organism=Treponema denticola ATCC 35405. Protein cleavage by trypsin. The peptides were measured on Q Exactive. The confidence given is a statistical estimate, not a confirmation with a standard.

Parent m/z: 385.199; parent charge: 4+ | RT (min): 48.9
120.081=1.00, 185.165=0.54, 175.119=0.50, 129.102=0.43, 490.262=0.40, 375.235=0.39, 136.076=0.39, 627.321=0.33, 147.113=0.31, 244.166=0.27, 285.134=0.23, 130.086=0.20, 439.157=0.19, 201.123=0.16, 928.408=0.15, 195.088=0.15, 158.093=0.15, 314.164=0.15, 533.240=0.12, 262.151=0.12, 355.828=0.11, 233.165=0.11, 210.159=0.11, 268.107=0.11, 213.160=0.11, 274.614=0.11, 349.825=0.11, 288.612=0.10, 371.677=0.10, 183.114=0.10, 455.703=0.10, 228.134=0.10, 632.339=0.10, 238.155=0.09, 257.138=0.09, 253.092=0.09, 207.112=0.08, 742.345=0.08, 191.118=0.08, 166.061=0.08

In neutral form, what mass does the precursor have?
Evaluating 4 × (m/z − 1.00728) gives 1536.767 Da.

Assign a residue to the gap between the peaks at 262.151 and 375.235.
They sit 113.084 apart, and that matches leucine or isoleucine (L/I) (residue mass 113.084).

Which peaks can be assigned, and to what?
120.081 F immonium; 158.093 y1-NH3; 175.119 y1; 183.114 int LS-H2O; 185.165 a2; 195.088 int HG; 201.123 int LS; 213.160 b2; 253.092 int N[+0.9840]H; 257.138 int FH-CO; 262.151 y2; 285.134 int FH; 314.164 y5(2+); 355.828 y9(3+); 371.677 y6(2+); 375.235 y3; 439.157 int HGEN[+0.9840]; 455.703 y8-H2O(2+); 490.262 y4; 533.240 y9(2+); 627.321 y5; 742.345 y6; 928.408 y8

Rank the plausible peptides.
LVLFHGEN[+0.9840]HDLSR, 99%

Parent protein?
Peptidase S9 prolyl oligopeptidase catalytic domain-containing protein (TDE_0100, Q73RI8), residues 620 to 632.